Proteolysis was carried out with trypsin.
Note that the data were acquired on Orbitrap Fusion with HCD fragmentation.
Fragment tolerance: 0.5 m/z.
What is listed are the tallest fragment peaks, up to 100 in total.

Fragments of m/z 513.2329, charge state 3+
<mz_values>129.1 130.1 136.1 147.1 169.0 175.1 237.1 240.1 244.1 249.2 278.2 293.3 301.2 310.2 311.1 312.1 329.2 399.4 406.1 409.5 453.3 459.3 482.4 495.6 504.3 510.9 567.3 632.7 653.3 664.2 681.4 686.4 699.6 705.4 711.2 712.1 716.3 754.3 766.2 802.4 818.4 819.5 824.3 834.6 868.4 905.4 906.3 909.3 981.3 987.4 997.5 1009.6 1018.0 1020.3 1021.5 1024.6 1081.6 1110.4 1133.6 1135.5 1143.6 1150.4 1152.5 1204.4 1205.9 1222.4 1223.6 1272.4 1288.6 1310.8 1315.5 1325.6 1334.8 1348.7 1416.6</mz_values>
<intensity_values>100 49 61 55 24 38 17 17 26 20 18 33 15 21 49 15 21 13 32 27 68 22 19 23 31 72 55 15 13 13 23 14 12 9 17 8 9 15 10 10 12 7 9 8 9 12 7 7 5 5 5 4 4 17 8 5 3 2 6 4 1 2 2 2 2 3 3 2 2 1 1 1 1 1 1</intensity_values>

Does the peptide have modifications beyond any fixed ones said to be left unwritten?
Nope.

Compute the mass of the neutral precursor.
The m/z less the proton mass (1.00728), all multiplied by 3, is 1536.677 Da.

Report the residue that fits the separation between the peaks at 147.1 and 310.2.
The residue matching the gap of 163.1 is tyrosine (Y), residue mass 163.1.

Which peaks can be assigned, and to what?
147.1 [y1 +K], 310.2 [y2 +Y], 681.4 [y5 +EEL], 818.4 [y6 +H], 409.5 [y6^2], 905.4 [y7 +S], 453.3 [y7^2], 1020.3 [y8 +D], 510.9 [y8^2], 1133.6 [y9 +L], 567.3 [y9^2], 632.7 [y10^2 +M], 129.1 [y1-H2O], 664.2 [y5-NH3], 169.0 [b2-H2O], 136.1 [Imm-Y], 819.5 [y6+i], 906.3 [y7+i], 1021.5 [y8+i]

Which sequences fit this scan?
EGSMLDSHEELYK, 99%

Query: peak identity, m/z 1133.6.
The ion y9 gives the peak at m/z 1133.6; it corresponds to the last 9 residues (LDSHEELYK), charge 1+.

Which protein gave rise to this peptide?
Cytoplasmic dynein 1 heavy chain 1 (dync1h1.L, A0A1L8F9X9), residues 3039 to 3051 (shared; other genes: 2).